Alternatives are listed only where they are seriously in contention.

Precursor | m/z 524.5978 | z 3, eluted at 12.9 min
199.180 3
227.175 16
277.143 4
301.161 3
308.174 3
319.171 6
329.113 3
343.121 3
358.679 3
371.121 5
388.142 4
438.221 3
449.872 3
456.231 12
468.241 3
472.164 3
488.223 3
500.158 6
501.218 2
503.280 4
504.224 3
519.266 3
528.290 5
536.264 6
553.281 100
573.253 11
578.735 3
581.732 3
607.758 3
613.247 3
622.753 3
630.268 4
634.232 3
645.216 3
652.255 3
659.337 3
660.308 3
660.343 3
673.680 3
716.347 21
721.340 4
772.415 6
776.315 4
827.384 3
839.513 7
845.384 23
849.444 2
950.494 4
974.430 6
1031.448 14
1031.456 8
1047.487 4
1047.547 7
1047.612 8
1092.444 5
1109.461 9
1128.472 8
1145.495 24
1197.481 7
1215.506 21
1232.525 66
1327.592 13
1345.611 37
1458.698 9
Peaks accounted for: 199.18: a2 | 227.18: b2 | 277.14: y5(2+) | 301.16: y3-H2O | 319.17: y3 | 358.68: y6(2+) | 438.22: y4-H2O | 456.23: y4 | 536.26: y5-NH3 | 553.28: y5 | 573.25: y10(2+) | 607.76: y11-H2O(2+) | 716.35: y6 | 721.34: y13-NH3(2+) | 827.38: y7-H2O | 845.38: y7 | 974.43: y8 | 1031.46: y9 | 1128.47: y10-NH3 | 1145.50: y10 | 1215.51: y11-NH3 | 1232.53: y11 | 1327.59: y12-H2O | 1345.61: y12 | 1458.70: y13
Suggested sequence: LLLSNGEEYPHSGR - 99%
Elemental formula: C68H106N20O23
Theoretical neutral mass: 1570.7740 Da
Backbone bonds with an ion: 11 of 13
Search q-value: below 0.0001
Protein match: Efflux transporter, RND family, MFP subunit (Amuc_0889, B2UQI7)
Position in protein: 245-258
Organism: Akkermansia muciniphila
Precursor neutral mass: 1570.772 Da
Order not shown by the fragments: S12-R14

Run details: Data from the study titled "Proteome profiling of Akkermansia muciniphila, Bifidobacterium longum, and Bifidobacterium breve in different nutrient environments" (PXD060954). The sample analysed here came from Akkermansia muciniphila ATCC BAA-835. The sample: strain: ATCC BAA-835; treatment: monoculture; medium: BHI base medium; material: cell pellet; time: 24 h. Peptides were produced with trypsin as the protease. Instrument used: timsTOF Pro.